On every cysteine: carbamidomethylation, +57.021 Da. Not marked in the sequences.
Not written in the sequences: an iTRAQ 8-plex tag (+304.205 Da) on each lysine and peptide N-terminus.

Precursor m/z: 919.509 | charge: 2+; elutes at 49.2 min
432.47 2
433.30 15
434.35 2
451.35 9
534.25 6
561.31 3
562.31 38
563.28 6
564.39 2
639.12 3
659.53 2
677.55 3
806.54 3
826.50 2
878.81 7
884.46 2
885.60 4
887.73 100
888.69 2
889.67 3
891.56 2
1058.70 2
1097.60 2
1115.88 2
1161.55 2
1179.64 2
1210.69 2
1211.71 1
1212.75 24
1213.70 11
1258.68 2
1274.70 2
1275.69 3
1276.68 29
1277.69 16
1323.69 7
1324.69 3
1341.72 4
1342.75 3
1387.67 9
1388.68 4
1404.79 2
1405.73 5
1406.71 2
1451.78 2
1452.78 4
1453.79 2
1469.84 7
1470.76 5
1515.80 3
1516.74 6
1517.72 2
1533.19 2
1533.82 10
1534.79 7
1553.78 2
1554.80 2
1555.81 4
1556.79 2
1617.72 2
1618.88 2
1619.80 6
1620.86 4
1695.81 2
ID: QEPPEM(ox)ELLK (secure)
Mods: oxidation on M6; Calculated monoisotopic mass: 1837.0117 Da; Explained intensity: 36%; Bonds covered: 7 of 9; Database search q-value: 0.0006; Protein match: Trafficking protein particle complex subunit 8 (Trappc8, F1M9W9); Position in protein: 1284-1293; Order not shown by the fragments: P3-E5
What each peak is: 451.35 (y1), 564.39 (y2), 677.55 (y3), 806.54 (y4), 1276.68 (y8), 1405.73 (y9), 433.30 (b1), 562.31 (b2), 885.60 (b5), 1161.55 (b7), 1274.70 (b8), 1387.67 (b9), 1258.68 (y8-H2O), 534.25 (a2), 563.28 (b2+i), 1277.69 (y8+i), 1406.71 (y9+i)

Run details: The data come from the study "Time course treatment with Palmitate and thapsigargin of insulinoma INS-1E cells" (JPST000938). Organism: Rattus rattus. Sample conditions: material: INS-1E insulinoma cells; strain: INS-1E. Peptides were produced with trypsin as the protease. Acquired on LTQ Orbitrap Velos with CID. The fragment scans are low resolution (about ±0.5 m/z).